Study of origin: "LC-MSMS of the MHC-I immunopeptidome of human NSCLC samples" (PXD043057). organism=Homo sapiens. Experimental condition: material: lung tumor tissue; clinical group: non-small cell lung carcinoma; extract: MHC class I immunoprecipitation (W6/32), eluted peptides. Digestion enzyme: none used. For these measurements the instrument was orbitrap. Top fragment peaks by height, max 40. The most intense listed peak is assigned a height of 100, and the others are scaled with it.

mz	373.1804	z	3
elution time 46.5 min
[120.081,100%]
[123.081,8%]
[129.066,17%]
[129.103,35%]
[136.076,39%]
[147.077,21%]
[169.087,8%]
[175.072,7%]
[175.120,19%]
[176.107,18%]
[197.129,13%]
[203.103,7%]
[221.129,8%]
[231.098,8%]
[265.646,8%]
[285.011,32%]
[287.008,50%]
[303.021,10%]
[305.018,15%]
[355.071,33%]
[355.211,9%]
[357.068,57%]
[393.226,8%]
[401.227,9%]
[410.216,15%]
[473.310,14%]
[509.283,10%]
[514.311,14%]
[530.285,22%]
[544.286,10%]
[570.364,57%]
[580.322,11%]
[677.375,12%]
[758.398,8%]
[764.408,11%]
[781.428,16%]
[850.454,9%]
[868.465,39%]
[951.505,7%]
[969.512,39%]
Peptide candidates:
* TEEDIHRAF [firm]
Error: -0.6 ppm
Explained intensity: 19%
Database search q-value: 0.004
Source protein: Serpin B9 (SERPINB9, P50453)
Position in protein: 62-70
Species: Homo sapiens
Precursor neutral mass: 1116.519 Da
Fragment assignments:
120.081,Imm-F
203.103,a2
231.098,b2
265.646,y4^2
393.226,y3
530.285,y4
758.398,y6